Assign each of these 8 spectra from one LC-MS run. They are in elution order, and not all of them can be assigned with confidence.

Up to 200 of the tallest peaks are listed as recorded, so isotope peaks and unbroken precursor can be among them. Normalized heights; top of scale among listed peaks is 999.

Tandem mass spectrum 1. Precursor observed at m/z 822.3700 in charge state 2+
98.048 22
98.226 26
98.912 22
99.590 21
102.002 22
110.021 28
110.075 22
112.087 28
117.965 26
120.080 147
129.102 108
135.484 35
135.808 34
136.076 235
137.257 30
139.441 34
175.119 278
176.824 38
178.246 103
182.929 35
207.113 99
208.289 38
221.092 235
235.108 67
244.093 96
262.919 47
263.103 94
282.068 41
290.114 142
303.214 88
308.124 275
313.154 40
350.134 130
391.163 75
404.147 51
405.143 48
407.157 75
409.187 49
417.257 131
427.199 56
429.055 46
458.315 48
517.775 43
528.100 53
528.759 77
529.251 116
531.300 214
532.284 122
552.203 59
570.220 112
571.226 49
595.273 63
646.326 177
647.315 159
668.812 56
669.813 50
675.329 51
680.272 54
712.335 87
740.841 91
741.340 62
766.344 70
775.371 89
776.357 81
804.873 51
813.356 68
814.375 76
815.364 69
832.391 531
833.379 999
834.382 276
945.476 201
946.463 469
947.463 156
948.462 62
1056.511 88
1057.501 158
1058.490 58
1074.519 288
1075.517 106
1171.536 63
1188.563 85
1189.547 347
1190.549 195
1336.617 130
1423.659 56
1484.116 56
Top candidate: YGSFDQLGEDN[Deamidated]NKR
Probability correct: 80%
Alternatives: YGSFDQ[Deamidated]LGEDNNKR (10%)
Fragment assignments (first sequence): 112.09 imm. R-NH3, 120.08 imm. F, 136.08 imm. Y, 175.12 y1+, 207.11 SF-CO internal, 221.09 b2+, 235.11 SF internal, 244.09 DQ internal, 263.10 FD internal, 290.11 b3-H2O+, 303.21 y2+, 308.12 b3+, 350.13 SFD internal, 391.16 FDQ internal, 407.16 GSFD internal, 417.26 y3+, 528.76 y9-H2O++, 529.25 y9-NH3++, 532.28 y4+, 552.20 b5-H2O+, 570.22 b5+, 571.23 b5+ M+1, 595.27 y10++, 647.32 y5+, 668.81 y11++, 680.27 b6-H2O+, 712.34 y12++, 740.84 y13++, 741.34 y13++ M+1, 776.36 y6+, 813.36 parent-H2O++, 815.36 y7-H2O+, 833.38 y7+, 834.38 y7+ M+1, 946.46 y8+, 947.46 y8+ M+1, 948.46 y8+ M+2, 1056.51 y9-H2O+, 1057.50 y9-NH3+, 1074.52 y9+, 1075.52 y9+ M+1, 1171.54 y10-H2O+, 1189.55 y10+, 1190.55 y10+ M+1, 1336.62 y11+, 1423.66 y12+

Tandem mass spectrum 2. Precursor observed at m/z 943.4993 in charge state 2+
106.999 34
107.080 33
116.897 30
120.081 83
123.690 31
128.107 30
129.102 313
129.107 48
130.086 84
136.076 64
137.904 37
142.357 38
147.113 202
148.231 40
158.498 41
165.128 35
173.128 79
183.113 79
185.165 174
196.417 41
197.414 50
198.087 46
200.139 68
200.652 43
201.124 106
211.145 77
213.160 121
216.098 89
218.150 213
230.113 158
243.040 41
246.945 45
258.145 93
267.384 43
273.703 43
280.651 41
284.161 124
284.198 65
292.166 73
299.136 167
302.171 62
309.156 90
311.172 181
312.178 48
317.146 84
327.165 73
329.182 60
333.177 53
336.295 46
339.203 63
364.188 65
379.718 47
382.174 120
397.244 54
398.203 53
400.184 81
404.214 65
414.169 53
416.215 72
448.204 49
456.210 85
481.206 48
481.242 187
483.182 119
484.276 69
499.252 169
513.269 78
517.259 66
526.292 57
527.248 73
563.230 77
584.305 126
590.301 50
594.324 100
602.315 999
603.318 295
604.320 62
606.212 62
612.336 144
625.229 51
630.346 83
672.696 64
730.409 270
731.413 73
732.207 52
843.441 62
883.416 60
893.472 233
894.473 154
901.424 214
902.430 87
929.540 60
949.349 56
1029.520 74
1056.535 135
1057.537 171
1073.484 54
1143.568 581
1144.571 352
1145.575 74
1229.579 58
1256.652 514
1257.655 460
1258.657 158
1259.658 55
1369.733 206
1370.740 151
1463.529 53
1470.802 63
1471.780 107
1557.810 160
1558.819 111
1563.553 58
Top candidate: VTQSTILSYYKPTQEK
Probability correct: 99%
Alternatives: nothing close
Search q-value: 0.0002
Fragment assignments: 129.10 y1-H2O+, 130.09 y1-NH3+, 136.08 imm. Y, 147.11 y1+, 173.13 a2+, 183.11 b2-H2O+, 198.09 QS-H2O internal, 201.12 b2+, 216.10 QS internal, 230.11 TQ internal, 258.15 y2-H2O+, 284.16 STI-H2O internal, 292.17 YK internal, 299.14 TQS-H2O internal, 302.17 STI internal, 309.16 PTQ-H2O internal, 311.17 b3-H2O+, 312.18 b3-H2O+ M+1, 317.15 TQS internal, 327.17 PTQ internal, 329.18 b3+, 364.19 LSY internal, 398.20 b4-H2O+, 404.21 y3+, 414.17 SYY internal, 416.22 b4+, 456.21 PTQE internal, 499.25 b5-H2O+, 517.26 b5+, 527.25 LSYY internal, 584.31 y5-H2O+, 602.32 y5+, 603.32 y5+ M+1, 604.32 y5+ M+2, 612.34 b6-H2O+, 630.35 b6+, 730.41 y6+, 731.41 y6+ M+1, 843.44 y14++, 893.47 y7+, 894.47 y7+ M+1, 1056.54 y8+, 1057.54 y8+ M+1, 1143.57 y9+, 1144.57 y9+ M+1, 1145.58 y9+ M+2, 1256.65 y10+, 1257.66 y10+ M+1, 1258.66 y10+ M+2, 1259.66 y10+ M+3, 1369.73 y11+, 1370.74 y11+ M+1, 1557.81 y13+, 1558.82 y13+ M+1

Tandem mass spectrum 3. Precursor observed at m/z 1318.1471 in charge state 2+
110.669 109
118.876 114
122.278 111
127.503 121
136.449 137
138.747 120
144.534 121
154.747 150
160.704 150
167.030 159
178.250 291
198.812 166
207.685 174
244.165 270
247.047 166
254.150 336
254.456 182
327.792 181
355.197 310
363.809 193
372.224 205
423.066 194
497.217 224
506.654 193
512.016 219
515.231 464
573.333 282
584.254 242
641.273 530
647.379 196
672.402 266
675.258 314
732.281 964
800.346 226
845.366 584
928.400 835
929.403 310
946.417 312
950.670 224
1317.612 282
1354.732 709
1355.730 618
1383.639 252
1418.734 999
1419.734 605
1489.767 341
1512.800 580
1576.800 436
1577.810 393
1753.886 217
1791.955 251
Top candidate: [Delta:H(2)C(2)]-INTC[Carbamidomethyl]C[Carbamidomethyl]GLTISAPSTNTM[Oxidation]VVNSKPK
Probability correct: 90%
Alternatives: nothing close
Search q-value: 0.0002
Fragment assignments: 244.17 y2+, 254.15 b2+, 355.20 b3+, 497.22 b4-H2O+, 515.23 b4+, 573.33 y5+, 672.40 y6+, 675.26 b5+, 732.28 b6+, 845.37 b7+, 928.40 b8-H2O+, 929.40 b8-H2O+ M+1, 946.42 b8+, 1354.73 y13-CH4SO+, 1355.73 y13-CH4SO+ M+1, 1383.64 b13-H2O+, 1418.73 y13+, 1419.73 y13+ M+1, 1489.77 y14+, 1512.80 y15-CH4SO+, 1576.80 y15+, 1577.81 y15+ M+1

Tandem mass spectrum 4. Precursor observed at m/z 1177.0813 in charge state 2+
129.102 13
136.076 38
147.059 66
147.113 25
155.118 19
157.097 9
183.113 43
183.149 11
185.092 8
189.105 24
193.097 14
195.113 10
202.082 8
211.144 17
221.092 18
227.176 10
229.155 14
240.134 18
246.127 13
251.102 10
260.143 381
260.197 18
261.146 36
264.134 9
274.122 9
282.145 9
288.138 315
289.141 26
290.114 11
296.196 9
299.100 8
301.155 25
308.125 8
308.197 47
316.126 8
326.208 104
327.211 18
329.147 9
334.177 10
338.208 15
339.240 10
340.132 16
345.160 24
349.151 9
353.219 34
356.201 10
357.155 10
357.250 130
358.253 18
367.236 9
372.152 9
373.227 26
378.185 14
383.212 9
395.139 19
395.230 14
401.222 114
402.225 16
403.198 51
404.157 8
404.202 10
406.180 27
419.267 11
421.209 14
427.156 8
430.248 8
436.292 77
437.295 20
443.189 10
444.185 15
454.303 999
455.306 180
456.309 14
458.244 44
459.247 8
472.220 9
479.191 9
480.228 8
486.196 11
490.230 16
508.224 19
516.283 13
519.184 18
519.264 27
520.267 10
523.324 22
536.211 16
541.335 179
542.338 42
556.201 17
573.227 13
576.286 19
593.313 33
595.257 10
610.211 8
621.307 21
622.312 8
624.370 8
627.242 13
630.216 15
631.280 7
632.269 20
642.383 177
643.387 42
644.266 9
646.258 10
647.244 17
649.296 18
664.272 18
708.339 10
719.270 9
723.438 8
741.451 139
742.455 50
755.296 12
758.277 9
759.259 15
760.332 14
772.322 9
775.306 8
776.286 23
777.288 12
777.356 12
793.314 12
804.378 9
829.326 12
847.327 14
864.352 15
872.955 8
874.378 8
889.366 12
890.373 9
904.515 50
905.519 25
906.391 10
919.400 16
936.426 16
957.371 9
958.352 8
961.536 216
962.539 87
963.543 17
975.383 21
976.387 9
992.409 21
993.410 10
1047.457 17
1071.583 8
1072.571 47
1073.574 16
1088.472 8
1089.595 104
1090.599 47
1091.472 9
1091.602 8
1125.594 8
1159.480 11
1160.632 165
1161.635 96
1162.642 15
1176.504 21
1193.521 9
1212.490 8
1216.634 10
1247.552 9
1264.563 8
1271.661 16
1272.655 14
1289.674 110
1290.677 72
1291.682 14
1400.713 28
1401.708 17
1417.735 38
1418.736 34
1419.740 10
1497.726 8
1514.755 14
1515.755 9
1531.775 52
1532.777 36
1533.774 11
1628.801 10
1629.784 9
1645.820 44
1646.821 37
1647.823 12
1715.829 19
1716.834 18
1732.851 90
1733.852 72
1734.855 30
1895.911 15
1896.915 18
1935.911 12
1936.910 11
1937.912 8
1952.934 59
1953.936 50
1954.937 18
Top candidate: C[Propionamide]LIGYSNNQEAQGYVTSPPLK
Probability correct: 75%
Alternatives: nothing close
Fragment assignments: 129.10 y1-H2O+, 136.08 imm. Y, 147.06 a1+, 147.11 y1+, 157.10 SP-CO internal, 183.15 PL-CO internal, 185.09 SP internal, 193.10 GY-CO internal, 195.11 PP internal, 202.08 SN internal, 211.14 PL internal, 221.09 GY internal, 227.18 LI internal, 251.10 YS internal, 260.14 a2+, 260.20 y2+, 261.15 a2+ M+1, 264.13 SPP-H2O internal, 282.15 SPP internal, 288.14 b2+, 289.14 b2+ M+1, 290.11 GYS-H2O internal, 308.13 GYS internal, 308.20 PPL internal, 316.13 SNN internal, 329.15 QEA internal, 334.18 IGY internal, 339.24 y3-H2O+, 349.15 QGY internal, 357.16 NNQ internal, 357.25 y3+, 358.25 y3+ M+1, 372.15 NQE internal, 373.23 a3+, 383.21 b3-H2O+, 395.23 SPPL internal, 401.22 b3+, 402.23 b3+ M+1, 421.21 IGYS internal, 430.25 a4+, 436.29 y4-H2O+, 437.30 y4-H2O+ M+1, 443.19 NQEA internal, 444.19 SNNQ internal, 454.30 y4+, 455.31 y4+ M+1, 456.31 y4+ M+2, 458.24 b4+, 459.25 b4+ M+1, 479.19 YSNN internal, 486.20 NNQE internal, 523.32 y5-H2O+, 541.34 y5+, 542.34 y5+ M+1, 593.31 a5+, 621.31 b5+, 622.31 b5+ M+1, 624.37 y6-H2O+, 642.38 y6+, 643.39 y6+ M+1, 708.34 b6+, 723.44 y7-H2O+, 741.45 y7+, 742.46 y7+ M+1, 804.38 b7-H2O+, 904.52 y8+, 905.52 y8+ M+1, 919.40 b8-NH3+, 936.43 b8+, 961.54 y9+, 962.54 y9+ M+1, 963.54 y9+ M+2, 1047.46 b9-NH3+, 1071.58 y10-H2O+, 1072.57 y10-NH3+, 1073.57 y10-NH3+ M+1, 1089.60 y10+, 1090.60 y10+ M+1, 1091.60 y10+ M+2, 1160.63 y11+, 1161.64 y11+ M+1, 1162.64 y11+ M+2, 1193.52 b10+, 1264.56 b11+, 1271.66 y12-H2O+, 1272.66 y12-H2O+ M+1, 1289.67 y12+, 1290.68 y12+ M+1, 1291.68 y12+ M+2, 1400.71 y13-NH3+, 1401.71 y13-NH3+ M+1, 1417.74 y13+, 1418.74 y13+ M+1, 1419.74 y13+ M+2, 1514.76 y14-NH3+, 1515.76 y14-NH3+ M+1, 1531.78 y14+, 1532.78 y14+ M+1, 1533.77 y14+ M+2, 1628.80 y15-NH3+, 1645.82 y15+, 1646.82 y15+ M+1, 1647.82 y15+ M+2, 1715.83 y16-NH3+, 1716.83 y16-NH3+ M+1, 1732.85 y16+, 1733.85 y16+ M+1, 1734.86 y16+ M+2, 1895.91 y17+, 1896.92 y17+ M+1, 1935.91 y18-NH3+, 1936.91 y18-NH3+ M+1, 1937.91 y18-NH3+ M+2, 1952.93 y18+, 1953.94 y18+ M+1, 1954.94 y18+ M+2

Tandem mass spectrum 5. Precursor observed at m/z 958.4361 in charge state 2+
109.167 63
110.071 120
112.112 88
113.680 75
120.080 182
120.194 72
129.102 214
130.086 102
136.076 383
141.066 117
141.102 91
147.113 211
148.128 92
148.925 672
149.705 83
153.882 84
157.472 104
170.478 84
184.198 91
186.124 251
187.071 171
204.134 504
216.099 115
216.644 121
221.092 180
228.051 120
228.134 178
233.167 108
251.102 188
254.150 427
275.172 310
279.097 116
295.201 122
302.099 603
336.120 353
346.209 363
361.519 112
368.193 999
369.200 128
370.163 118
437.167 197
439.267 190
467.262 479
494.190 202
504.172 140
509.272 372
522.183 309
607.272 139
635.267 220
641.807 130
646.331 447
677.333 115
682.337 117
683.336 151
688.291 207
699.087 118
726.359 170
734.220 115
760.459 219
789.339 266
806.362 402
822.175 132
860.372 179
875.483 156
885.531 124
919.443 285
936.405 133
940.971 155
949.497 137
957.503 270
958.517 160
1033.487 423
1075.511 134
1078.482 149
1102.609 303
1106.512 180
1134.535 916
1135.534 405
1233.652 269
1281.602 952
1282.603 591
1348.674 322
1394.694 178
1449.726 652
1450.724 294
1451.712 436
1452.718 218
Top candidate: ADDYGLFTNLC[Carbamidomethyl]HYAAGK
Probability correct: 99%
Alternatives: nothing close
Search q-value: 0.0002
Fragment assignments: 110.07 imm. H, 120.08 imm. F, 129.10 y1-H2O+, 130.09 y1-NH3+, 136.08 imm. Y, 147.11 y1+, 186.12 y2-H2O+, 187.07 b2+, 204.13 y2+, 216.10 TN internal, 221.09 YG internal, 228.13 NL internal, 251.10 DY-CO internal, 275.17 y3+, 279.10 DY internal, 302.10 b3+, 336.12 DYG internal, 346.21 y4+, 494.19 a5+, 504.17 b5-H2O+, 509.27 y5+, 522.18 b5+, 607.27 a6+, 635.27 b6+, 646.33 y6+, 726.36 y13++, 789.34 y7-NH3+, 806.36 y7+, 919.44 y8+, 1033.49 y9+, 1134.54 y10+, 1135.53 y10+ M+1, 1281.60 y11+, 1282.60 y11+ M+1, 1394.69 y12+, 1451.71 y13+, 1452.72 y13+ M+1

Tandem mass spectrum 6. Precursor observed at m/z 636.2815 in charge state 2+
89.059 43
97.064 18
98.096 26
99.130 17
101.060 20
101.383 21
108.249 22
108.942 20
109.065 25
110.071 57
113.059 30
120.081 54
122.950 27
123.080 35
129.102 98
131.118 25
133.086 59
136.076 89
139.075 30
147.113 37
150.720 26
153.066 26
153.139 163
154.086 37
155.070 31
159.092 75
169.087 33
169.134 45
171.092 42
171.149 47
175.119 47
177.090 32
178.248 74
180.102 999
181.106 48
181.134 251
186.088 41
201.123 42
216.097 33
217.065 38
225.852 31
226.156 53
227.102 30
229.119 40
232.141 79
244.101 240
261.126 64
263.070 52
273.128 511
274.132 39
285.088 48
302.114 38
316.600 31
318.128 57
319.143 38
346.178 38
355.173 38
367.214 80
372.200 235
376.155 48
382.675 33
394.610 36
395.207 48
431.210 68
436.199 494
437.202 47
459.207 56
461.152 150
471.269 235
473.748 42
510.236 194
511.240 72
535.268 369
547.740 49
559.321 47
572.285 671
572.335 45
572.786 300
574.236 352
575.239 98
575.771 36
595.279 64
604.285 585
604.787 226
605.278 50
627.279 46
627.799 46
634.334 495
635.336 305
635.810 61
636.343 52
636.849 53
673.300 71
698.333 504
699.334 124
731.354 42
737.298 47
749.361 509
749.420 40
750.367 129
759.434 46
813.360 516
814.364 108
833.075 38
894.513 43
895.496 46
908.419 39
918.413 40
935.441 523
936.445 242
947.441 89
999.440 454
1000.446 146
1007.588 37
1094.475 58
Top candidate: [Formyl]-IMWDYVGM[Oxidation]GR
Probability correct: 90%
Alternatives: nothing close
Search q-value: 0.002 | From protein: succinate dehydrogenase (sdhA, A0A0S3UKA6)
Fragment assignments: 136.08 imm. Y, 159.09 imm. W, 175.12 y1+, 232.14 y2+, 273.13 b2+, 274.13 b2+ M+1, 372.20 y4-CH4SO+, 431.21 a3+, 436.20 y4+, 437.20 y4+ M+1, 459.21 b3+, 471.27 y5-CH4SO+, 535.27 y5+, 574.24 b4+, 575.24 b4+ M+1, 604.29 parent-CH4SO++, 604.79 parent-CH4SO++ M+1, 627.28 parent-H2O++, 634.33 y6-CH4SO+, 635.34 y6-CH4SO+ M+1, 636.34 y6-CH4SO+ M+2, 698.33 y6+, 699.33 y6+ M+1, 737.30 b5+, 749.36 y7-CH4SO+, 750.37 y7-CH4SO+ M+1, 813.36 y7+, 814.36 y7+ M+1, 935.44 y8-CH4SO+, 936.45 y8-CH4SO+ M+1, 999.44 y8+, 1000.45 y8+ M+1

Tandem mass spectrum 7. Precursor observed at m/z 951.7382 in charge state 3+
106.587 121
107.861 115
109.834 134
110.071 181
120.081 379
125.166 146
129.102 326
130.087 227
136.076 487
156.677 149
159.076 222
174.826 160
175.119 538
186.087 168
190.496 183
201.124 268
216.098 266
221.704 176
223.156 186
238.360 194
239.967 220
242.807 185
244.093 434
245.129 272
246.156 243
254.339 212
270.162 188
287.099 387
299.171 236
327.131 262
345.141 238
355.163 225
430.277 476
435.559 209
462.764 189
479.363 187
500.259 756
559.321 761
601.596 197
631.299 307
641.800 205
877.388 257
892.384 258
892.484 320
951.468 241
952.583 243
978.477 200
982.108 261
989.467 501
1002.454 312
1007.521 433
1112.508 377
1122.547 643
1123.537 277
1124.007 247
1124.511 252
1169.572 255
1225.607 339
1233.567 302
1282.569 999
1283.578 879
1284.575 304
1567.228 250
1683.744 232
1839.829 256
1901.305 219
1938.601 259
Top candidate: NETM[Oxidation]DPFYGTGNDIC[Carbamidomethyl]DDFK[Carboxymethyl]EALAR
Probability correct: 70%
Alternatives: nothing close
Fragment assignments: 120.08 imm. F, 136.08 imm. Y, 175.12 y1+, 216.10 a2+, 244.09 b2+, 246.16 y2+, 287.10 GND internal, 327.13 b3-H2O+, 345.14 b3+, 430.28 y4+, 559.32 y5+, 641.80 y10++, 892.48 y7+, 1007.52 y8+, 1122.55 y9+, 1124.01 y19++, 1124.51 y19++ M+1, 1282.57 y10+, 1283.58 y10+ M+1, 1284.58 y10+ M+2, 1839.83 y16+

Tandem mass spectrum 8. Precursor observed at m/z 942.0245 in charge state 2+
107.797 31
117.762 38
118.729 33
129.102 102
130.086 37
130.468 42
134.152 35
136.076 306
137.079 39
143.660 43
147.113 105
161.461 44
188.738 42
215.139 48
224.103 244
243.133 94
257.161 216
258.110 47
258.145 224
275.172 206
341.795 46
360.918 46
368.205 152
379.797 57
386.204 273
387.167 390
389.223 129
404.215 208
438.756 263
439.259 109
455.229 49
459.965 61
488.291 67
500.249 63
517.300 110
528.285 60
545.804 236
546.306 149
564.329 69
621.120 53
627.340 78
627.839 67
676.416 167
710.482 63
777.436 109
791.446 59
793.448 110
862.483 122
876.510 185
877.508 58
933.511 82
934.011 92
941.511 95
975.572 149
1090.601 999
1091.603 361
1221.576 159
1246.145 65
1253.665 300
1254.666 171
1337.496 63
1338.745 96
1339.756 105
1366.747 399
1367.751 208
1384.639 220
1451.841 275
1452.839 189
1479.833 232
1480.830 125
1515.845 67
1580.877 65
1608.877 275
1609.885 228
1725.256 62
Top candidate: [Delta:H(2)C(2)]-NARPVVNVVDYLIEQK
Probability correct: 65%
Alternatives: nothing close
Fragment assignments: 129.10 y1-H2O+, 130.09 y1-NH3+, 136.08 imm. Y, 137.08 imm. Y M+1, 147.11 y1+, 215.14 IE-CO internal, 243.13 IE internal, 257.16 y2-H2O+, 258.11 EQ internal, 258.15 y2-NH3+, 275.17 y2+, 368.21 b3+, 386.20 y3-H2O+, 404.22 y3+, 438.76 b8++, 439.26 b8++ M+1, 488.29 b9++, 517.30 y4+, 545.80 b10++, 546.31 b10++ M+1, 564.33 b5+, 627.34 b11++, 627.84 b11++ M+1, 777.44 b7+, 793.45 y6+, 876.51 b8+, 877.51 b8+ M+1, 933.51 parent-NH3++, 934.01 parent-NH3++ M+1, 975.57 b9+, 1090.60 b10+, 1091.60 b10+ M+1, 1253.67 b11+, 1254.67 b11+ M+1, 1366.75 b12+, 1367.75 b12+ M+1, 1451.84 a13+, 1452.84 a13+ M+1, 1479.83 b13+, 1480.83 b13+ M+1, 1515.85 y13+, 1580.88 a14+, 1608.88 b14+, 1609.89 b14+ M+1

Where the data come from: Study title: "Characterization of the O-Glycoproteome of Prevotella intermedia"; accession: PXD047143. The sample was obtained from Prevotella intermedia ATCC 25611 = DSM 20706. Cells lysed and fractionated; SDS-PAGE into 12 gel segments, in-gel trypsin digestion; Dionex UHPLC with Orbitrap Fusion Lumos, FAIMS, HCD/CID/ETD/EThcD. Experimental condition: strain: ATCC 25611. Enzyme: trypsin. The measurements were made on Orbitrap Fusion Lumos.